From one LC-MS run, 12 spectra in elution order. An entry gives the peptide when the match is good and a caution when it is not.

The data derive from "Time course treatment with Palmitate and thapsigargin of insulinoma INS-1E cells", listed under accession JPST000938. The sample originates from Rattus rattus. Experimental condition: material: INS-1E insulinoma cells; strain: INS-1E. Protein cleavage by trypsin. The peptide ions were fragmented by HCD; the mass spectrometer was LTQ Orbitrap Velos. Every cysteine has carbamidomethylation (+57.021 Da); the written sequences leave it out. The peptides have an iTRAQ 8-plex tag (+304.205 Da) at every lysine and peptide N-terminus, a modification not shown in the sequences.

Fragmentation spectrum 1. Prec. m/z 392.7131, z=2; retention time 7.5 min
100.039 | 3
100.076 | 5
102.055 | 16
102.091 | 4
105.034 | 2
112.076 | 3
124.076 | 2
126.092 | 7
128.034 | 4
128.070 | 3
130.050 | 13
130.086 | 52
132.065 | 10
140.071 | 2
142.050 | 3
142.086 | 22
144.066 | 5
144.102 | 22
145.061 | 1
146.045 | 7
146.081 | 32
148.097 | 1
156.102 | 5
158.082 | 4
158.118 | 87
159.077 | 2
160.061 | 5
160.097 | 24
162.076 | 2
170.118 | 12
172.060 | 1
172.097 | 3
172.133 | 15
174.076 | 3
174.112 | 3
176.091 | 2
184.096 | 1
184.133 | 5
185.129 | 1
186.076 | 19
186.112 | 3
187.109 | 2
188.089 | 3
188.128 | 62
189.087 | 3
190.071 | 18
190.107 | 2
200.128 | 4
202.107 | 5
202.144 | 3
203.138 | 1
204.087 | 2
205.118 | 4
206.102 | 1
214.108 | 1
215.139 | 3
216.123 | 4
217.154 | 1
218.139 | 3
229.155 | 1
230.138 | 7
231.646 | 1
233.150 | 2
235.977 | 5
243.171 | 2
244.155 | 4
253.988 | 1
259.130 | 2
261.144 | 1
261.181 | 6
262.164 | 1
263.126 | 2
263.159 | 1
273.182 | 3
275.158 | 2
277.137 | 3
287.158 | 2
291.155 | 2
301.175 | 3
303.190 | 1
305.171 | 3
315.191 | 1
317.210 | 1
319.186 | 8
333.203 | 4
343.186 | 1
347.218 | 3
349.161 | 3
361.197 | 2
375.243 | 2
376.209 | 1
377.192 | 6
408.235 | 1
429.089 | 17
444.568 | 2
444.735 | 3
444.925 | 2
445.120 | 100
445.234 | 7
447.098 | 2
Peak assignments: nothing assigned
Interpretation: no reliable match

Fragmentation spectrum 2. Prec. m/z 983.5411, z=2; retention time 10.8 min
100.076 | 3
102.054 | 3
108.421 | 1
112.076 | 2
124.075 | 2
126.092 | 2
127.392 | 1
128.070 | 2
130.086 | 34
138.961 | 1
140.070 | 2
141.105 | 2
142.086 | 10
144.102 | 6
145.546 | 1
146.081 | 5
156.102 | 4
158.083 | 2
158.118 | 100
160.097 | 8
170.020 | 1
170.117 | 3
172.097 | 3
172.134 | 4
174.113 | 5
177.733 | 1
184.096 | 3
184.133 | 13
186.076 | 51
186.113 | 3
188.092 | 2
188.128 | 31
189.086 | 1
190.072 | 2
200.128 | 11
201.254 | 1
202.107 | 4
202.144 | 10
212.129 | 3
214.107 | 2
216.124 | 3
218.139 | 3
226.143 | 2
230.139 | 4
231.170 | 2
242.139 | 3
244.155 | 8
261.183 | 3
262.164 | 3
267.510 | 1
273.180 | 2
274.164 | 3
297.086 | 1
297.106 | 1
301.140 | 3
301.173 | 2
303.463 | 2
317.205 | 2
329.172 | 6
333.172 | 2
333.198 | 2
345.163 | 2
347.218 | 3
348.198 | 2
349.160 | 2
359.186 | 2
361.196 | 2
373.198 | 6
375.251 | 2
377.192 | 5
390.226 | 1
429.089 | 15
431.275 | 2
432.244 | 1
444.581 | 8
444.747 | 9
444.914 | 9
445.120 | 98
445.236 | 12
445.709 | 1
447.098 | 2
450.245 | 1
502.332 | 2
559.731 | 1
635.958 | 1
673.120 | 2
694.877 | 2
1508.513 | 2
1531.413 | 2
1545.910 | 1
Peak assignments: nothing assigned
Interpretation: no confident match

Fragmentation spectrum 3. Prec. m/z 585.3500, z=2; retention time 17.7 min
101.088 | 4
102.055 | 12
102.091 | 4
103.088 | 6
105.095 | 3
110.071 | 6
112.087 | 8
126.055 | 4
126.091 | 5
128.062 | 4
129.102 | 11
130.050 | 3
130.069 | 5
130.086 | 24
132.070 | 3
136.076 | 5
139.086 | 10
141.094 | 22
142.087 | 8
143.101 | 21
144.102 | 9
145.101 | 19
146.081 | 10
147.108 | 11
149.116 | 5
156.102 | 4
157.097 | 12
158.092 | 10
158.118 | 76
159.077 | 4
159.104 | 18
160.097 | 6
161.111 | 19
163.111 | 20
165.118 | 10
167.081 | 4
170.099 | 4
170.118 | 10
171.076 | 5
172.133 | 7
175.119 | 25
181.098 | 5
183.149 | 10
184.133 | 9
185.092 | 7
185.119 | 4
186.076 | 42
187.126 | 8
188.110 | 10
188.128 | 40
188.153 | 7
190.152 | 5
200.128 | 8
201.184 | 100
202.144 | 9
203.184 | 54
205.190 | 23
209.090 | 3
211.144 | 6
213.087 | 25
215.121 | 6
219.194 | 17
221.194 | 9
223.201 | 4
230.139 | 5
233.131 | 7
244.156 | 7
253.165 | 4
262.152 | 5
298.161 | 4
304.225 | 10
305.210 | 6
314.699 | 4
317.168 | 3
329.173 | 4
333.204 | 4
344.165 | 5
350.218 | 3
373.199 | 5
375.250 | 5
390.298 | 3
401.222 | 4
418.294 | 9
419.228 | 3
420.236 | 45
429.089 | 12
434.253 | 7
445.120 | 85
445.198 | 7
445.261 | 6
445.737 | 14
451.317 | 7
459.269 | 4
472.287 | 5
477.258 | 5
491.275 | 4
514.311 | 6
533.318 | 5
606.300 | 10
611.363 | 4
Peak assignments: nothing assigned
Interpretation: unassigned

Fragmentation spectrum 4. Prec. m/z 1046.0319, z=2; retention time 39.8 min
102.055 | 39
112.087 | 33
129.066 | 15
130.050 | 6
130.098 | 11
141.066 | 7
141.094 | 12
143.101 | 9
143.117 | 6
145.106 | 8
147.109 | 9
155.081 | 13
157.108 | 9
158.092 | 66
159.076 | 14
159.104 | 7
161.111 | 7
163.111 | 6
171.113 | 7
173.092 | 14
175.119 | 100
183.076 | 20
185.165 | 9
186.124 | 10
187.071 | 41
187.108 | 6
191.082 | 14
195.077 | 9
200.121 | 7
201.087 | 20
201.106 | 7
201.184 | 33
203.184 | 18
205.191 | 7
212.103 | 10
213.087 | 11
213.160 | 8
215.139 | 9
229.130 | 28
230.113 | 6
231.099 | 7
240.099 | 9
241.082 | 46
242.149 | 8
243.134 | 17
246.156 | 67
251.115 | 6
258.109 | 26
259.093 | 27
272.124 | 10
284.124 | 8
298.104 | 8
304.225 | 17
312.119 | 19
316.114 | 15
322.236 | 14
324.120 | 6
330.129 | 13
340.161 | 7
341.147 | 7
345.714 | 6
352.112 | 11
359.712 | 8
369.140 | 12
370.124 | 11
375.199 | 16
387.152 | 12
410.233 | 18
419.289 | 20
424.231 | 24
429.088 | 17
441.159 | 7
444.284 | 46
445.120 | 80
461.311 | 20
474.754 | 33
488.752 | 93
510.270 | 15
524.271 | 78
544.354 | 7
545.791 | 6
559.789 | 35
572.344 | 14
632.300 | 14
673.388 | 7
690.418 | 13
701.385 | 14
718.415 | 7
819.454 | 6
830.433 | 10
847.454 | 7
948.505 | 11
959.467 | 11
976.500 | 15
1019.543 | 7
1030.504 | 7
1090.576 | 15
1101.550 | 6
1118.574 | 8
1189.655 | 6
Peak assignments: 102.055 is imm E | 112.087 is imm R-NH3 | 157.108 is y(1)-H2O | 158.092 is y(1)-NH3 | 175.119 is y(1) | 229.130 is y(2)-NH3 | 240.099 is int EAG-H2O | 242.149 is int AAV | 246.156 is y(2) | 258.109 is int EAG | 272.124 is int EAA | 298.104 is int GEE-H2O | 312.119 is int EEA-H2O | 316.114 is int GEE | 330.129 is int EEA | 369.140 is int QEE-H2O | 375.199 is y(3) | 387.152 is int QEE | 461.311 is b(1) | 572.344 is b(2)-NH3 | 632.300 is y(6) | 690.418 is a(3) | 701.385 is b(3)-NH3 | 718.415 is b(3) | 819.454 is a(4) | 830.433 is b(4)-NH3 | 847.454 is b(4) | 948.505 is a(5) | 959.467 is b(5)-NH3 | 976.500 is b(5) | 1030.504 is b(6)-NH3 | 1090.576 is a(7) | 1101.550 is b(7)-NH3 | 1118.574 is b(7)
Interpretation: RQEEEAAVLEAGEEAR - very high, 99%
Precursor mass error: -2.6 ppm; Backbone bonds with an ion: 9 of 15; From protein: Myosin heavy chain 14 (Myh14, A0A8I6A9A3); Order not fixed by the main ion series: Q2-E3, V8-E10, A11-E13

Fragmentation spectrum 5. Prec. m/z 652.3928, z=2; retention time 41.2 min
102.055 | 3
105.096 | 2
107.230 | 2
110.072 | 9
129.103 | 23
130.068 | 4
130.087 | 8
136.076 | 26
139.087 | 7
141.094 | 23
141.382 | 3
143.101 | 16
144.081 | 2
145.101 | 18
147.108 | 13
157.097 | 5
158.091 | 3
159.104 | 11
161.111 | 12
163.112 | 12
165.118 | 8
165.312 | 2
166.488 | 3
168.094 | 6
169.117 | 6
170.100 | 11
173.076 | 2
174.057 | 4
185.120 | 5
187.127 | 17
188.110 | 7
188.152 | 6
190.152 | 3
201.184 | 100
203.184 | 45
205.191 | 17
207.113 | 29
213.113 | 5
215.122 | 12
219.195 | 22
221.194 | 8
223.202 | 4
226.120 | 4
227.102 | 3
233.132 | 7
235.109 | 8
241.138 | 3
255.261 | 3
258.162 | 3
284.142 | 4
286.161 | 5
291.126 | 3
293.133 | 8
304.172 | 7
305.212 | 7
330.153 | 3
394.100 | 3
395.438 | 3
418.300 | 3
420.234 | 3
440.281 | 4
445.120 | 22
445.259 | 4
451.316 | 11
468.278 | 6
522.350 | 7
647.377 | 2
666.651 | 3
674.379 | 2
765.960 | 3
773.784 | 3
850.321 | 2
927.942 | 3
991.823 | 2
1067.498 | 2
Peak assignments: nothing assigned
Interpretation: no peptide assigned

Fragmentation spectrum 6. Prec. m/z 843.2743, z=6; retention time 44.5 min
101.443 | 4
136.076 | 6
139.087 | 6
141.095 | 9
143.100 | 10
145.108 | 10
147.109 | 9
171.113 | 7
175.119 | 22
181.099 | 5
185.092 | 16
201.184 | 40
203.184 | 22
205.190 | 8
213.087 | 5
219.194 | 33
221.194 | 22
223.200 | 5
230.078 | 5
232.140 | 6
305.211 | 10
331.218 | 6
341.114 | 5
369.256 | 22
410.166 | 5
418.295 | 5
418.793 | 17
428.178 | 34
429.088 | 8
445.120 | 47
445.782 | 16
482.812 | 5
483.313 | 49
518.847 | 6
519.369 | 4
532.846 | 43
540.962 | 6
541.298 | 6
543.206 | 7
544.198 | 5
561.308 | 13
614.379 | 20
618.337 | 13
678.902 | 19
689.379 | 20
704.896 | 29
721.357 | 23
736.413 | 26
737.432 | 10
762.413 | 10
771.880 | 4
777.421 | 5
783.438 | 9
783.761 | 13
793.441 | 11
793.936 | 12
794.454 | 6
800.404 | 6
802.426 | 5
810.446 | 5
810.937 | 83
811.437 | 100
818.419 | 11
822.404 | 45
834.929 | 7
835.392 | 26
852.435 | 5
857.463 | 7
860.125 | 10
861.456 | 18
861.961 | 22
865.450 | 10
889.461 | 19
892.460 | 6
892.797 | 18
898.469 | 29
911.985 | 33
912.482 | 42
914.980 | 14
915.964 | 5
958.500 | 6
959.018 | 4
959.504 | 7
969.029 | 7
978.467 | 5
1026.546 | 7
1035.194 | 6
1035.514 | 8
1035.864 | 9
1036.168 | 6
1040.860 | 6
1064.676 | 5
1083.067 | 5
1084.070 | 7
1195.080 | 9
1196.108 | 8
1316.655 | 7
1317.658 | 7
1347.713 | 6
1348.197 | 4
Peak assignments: nothing assigned
Interpretation: no reliable match

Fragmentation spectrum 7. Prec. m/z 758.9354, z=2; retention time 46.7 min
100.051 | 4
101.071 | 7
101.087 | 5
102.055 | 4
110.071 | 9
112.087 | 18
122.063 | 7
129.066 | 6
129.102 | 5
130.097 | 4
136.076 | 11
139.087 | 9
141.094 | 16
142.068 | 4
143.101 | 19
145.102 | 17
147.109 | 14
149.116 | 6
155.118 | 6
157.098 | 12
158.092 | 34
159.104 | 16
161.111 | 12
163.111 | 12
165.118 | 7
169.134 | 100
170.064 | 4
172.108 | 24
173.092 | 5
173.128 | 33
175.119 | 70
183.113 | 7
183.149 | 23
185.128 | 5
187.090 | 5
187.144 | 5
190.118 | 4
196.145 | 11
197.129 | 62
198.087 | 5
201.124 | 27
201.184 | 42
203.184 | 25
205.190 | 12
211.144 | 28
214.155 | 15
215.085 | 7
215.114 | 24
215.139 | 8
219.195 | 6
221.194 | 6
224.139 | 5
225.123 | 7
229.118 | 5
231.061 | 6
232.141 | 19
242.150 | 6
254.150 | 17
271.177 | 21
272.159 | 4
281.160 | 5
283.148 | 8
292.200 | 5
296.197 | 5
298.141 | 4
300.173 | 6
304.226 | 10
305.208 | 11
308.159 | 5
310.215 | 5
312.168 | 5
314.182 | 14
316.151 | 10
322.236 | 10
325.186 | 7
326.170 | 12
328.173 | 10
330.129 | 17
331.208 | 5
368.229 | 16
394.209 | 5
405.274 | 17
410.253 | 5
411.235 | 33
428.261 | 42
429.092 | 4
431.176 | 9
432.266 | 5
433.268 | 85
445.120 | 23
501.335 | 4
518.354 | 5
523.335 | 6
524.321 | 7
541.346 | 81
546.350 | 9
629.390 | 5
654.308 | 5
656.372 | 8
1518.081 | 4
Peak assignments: nothing assigned
Interpretation: unassigned

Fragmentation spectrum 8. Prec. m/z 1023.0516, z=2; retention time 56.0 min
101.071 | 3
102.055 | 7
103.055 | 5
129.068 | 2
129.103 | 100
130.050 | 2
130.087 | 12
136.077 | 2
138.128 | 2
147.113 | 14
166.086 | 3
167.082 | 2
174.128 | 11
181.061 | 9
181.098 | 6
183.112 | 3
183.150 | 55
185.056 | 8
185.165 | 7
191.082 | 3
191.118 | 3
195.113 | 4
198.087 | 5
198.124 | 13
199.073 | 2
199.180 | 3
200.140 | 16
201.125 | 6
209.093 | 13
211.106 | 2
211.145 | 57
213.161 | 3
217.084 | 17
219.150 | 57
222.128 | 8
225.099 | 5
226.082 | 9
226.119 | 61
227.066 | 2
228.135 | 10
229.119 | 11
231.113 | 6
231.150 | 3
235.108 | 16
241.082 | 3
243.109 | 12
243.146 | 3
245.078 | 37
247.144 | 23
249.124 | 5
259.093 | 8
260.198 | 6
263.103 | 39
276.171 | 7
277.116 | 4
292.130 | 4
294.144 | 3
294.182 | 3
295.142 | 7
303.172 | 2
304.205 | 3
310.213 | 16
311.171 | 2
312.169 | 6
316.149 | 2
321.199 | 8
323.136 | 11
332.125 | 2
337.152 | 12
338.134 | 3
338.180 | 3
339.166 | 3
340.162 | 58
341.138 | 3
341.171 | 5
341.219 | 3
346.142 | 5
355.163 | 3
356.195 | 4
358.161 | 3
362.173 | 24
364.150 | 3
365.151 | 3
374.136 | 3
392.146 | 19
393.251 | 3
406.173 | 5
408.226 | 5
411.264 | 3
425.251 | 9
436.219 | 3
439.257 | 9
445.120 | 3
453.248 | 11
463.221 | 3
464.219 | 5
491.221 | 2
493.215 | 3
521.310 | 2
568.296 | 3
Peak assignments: nothing assigned
Interpretation: no reliable match

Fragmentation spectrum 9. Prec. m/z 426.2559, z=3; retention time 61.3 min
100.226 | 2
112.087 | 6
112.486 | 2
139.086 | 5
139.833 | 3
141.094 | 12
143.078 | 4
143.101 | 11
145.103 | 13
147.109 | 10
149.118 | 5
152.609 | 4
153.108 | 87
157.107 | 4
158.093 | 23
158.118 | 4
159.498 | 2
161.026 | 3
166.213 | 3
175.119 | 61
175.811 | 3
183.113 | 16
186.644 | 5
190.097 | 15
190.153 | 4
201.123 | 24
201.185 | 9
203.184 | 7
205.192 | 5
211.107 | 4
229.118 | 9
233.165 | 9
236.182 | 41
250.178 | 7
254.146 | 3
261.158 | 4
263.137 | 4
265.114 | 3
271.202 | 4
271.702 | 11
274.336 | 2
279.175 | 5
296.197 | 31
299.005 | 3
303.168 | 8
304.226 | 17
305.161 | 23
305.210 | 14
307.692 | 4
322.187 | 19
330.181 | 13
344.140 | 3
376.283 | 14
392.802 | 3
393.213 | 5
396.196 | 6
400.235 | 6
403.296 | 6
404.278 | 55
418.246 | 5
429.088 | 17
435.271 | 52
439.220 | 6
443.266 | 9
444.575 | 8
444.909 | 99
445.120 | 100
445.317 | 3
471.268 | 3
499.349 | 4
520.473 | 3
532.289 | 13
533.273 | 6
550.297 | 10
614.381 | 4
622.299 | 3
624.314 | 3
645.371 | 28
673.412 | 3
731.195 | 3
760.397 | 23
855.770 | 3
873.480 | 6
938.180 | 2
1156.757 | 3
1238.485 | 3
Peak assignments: nothing assigned
Interpretation: no peptide assigned

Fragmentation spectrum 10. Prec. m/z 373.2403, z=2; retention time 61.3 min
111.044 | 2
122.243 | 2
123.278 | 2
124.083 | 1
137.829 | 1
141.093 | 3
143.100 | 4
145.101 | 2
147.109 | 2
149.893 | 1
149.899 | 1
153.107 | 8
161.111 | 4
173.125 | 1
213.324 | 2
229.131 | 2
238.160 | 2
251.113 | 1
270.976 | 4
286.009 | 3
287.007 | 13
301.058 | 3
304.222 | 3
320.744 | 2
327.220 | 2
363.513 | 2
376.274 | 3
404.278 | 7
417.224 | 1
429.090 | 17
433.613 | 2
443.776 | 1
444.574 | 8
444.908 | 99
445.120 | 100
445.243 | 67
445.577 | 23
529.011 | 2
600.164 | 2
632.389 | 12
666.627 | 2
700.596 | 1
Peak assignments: nothing assigned
Interpretation: not identified

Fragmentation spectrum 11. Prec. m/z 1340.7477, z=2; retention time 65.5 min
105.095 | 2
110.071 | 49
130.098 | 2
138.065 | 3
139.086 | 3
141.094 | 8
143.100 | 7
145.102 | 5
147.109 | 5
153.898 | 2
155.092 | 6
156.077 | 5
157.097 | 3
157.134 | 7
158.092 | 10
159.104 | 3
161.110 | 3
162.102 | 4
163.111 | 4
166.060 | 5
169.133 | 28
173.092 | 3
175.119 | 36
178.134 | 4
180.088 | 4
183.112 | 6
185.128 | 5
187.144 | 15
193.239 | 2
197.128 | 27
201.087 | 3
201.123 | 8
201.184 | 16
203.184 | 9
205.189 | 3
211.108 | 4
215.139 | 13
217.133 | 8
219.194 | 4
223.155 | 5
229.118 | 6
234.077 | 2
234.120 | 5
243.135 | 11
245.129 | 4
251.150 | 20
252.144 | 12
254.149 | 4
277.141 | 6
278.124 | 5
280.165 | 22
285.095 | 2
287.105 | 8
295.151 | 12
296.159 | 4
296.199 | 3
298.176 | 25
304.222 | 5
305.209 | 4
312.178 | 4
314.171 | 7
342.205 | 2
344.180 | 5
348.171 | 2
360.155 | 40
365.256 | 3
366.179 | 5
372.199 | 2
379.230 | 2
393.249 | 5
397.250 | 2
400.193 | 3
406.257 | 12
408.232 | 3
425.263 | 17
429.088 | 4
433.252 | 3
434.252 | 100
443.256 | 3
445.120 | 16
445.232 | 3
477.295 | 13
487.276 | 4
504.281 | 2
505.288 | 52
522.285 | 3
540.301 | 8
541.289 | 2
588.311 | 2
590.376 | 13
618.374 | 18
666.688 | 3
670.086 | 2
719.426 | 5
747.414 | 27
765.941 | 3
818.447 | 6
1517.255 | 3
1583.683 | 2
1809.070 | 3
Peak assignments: 110.071 is imm H | 157.134 is int AL-CO | 158.092 is y(1)-NH3 | 169.133 is int VP-CO | 173.092 is int EA-CO | 175.119 is y(1) | 183.112 is int VT-H2O | 185.128 is int AL | 187.144 is int TI-CO | 197.128 is int VP | 201.087 is int EA | 201.123 is int VT | 211.108 is int EV-H2O | 215.139 is int TI | 217.133 is int PF-CO | 223.155 is int LH-CO | 229.118 is int EV | 243.135 is int LE | 245.129 is int PF | 251.150 is int LH | 280.165 is int PVT-H2O | 295.151 is y(2)-NH3 | 296.159 is int ALE-H2O | 296.199 is int VPV | 298.176 is int PVT | 305.209 is whole tag | 312.178 is y(2) | 314.171 is int ALE | 342.205 is int IEV | 344.180 is int TIE | 360.155 is int PFD | 366.179 is int DLH | 397.250 is int VPVT | 406.257 is a(1) | 408.232 is y(3)-NH3 | 425.263 is y(3) | 434.252 is b(1) | 477.295 is a(2) | 487.276 is b(2)-H2O | 505.288 is b(2) | 522.285 is y(4)-H2O | 540.301 is y(4) | 590.376 is a(3) | 618.374 is b(3) | 719.426 is a(4) | 747.414 is b(4) | 818.447 is b(5)
Interpretation: EALEALVPVTIEVEVPFDLHR - high, 90%
Precursor mass error: +0.7 ppm; Backbone bonds with an ion: 9 of 20; From protein: Vigilin (Hdlbp, Q9Z1A6); Order not fixed by the main ion series: L6-F17

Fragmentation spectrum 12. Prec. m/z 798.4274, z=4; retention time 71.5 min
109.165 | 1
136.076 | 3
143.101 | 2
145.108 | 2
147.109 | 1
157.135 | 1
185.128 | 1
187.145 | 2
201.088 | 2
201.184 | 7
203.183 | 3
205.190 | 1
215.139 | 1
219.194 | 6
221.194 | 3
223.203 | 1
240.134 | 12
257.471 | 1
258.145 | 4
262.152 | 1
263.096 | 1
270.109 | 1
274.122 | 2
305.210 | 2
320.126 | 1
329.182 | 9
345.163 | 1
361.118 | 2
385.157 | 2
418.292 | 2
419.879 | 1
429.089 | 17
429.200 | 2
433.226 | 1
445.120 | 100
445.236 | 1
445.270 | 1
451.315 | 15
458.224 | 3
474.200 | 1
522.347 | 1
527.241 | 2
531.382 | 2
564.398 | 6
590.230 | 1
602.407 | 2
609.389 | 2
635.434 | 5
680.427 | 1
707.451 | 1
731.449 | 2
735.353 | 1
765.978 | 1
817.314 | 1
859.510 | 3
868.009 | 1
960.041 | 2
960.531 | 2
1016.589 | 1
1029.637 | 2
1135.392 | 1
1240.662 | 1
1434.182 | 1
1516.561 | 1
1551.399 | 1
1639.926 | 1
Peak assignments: nothing assigned
Interpretation: none found